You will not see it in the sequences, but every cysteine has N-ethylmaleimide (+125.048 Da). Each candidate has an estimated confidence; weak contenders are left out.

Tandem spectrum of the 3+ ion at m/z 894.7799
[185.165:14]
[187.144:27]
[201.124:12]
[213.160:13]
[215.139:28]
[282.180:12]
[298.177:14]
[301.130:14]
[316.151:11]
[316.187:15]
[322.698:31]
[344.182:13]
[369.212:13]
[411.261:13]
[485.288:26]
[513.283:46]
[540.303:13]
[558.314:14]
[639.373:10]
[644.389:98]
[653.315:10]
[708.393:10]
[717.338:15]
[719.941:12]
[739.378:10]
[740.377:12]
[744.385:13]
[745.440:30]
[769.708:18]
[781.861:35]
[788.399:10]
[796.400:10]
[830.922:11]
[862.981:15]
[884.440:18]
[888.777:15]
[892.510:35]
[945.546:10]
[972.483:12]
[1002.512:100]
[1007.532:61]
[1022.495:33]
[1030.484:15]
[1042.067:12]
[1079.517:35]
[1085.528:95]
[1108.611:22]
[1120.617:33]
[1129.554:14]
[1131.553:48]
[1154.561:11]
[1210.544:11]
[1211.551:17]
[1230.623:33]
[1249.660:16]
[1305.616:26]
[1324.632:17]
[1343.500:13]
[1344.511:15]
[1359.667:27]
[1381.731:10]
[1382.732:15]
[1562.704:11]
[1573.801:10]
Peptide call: VIYHPEGPEGPEQELDFTPPFKR
Estimated probability: 99%
Close rivals: none
Calculated mass: 2681.3126 Da; Precursor error: +2.0 ppm; Intensity explained: 52%; Cleavages seen: 14 of 22; Residues the ladder does not order: V1-I2, P5-E6, P8-E9, P11-E12, P19-R23
Peaks accounted for:
a2 185.17
b2 213.16
internal YH 301.13
y5^2+ 322.70
a4 485.29
b4 513.28
y5 644.39
b12^2+ 653.32
b13^2+ 717.34
b6 739.38
y6 745.44
y20^3+ 769.71
b14^2+ 781.86
b7 796.40
y14^2+ 830.92
precursor-18^3+ 888.78
y7 892.51
y17^2+ 972.48
y8 1007.53
b9 1022.50
b10 1079.52
y19^2+ 1085.53
y9 1120.62
y10 1249.66
b12 1305.62
b14 1562.70

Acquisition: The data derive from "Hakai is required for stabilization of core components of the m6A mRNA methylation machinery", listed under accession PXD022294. Sample organism: Drosophila melanogaster. Sample details: strain: S2R+; material: cells; silac mix: Hakai knockdown (heavy) vs lacZ control knockdown (light), forward. The proteins had been digested by trypsin. For these measurements the instrument was Q Exactive Plus and fragmentation was done by HCD.